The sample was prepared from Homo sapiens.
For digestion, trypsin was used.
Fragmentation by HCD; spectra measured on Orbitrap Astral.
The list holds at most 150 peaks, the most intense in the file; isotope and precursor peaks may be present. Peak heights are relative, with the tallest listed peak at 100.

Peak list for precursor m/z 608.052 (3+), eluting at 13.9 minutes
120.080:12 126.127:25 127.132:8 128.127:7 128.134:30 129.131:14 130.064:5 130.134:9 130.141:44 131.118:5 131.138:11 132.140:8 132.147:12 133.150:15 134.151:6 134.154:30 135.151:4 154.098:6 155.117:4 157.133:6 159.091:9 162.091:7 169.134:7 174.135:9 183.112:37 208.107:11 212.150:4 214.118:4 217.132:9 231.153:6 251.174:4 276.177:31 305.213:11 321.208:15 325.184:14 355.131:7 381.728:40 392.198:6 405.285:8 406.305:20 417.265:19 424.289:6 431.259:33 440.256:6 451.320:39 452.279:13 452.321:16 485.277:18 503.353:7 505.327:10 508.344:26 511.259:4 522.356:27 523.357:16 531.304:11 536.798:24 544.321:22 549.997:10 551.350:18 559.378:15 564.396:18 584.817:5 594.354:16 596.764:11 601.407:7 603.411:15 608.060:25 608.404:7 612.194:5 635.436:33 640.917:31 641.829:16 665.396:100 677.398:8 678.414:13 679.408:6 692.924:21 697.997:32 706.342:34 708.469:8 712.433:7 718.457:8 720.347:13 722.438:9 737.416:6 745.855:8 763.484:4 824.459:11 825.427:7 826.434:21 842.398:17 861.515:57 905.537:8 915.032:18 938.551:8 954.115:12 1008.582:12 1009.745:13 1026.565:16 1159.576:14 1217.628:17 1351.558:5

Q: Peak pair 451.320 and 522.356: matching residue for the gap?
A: Observed 71.036, residue mass 71.037, matched to alanine (A).

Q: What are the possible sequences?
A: [+304.2071]-FVNPVQVVLAK[+304.2071]
ID confidence: very high, 99%

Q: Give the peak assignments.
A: 120.08: imm(F); 126.13: reporter ion; 127.13: reporter ion; 128.13: reporter ion; 128.13: reporter ion; 129.13: reporter ion; 130.13: reporter ion; 130.14: reporter ion; 131.14: reporter ion; 132.14: reporter ion; 132.15: reporter ion; 133.15: reporter ion; 134.15: reporter ion; 134.15: reporter ion; 135.15: reporter ion; 305.21: whole tag; 325.18: internal PVQ; 424.29: a1; 451.32: y1; 452.28: b1; 452.32: y1+i; 505.33: y2-NH3; 522.36: y2; 523.36: y2+i; 551.35: b2; 635.44: y3; 665.40: b3; 861.52: b5

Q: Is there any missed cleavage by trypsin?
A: Zero.

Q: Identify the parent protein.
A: Intermembrane lipid transfer protein VPS13D (VPS13D, Q5THJ4), residues 1529 to 1539.

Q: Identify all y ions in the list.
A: y1, y2 and y3.

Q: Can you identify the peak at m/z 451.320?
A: The signal at m/z 451.320 corresponds to y1, namely the last residue (K), charge 1+.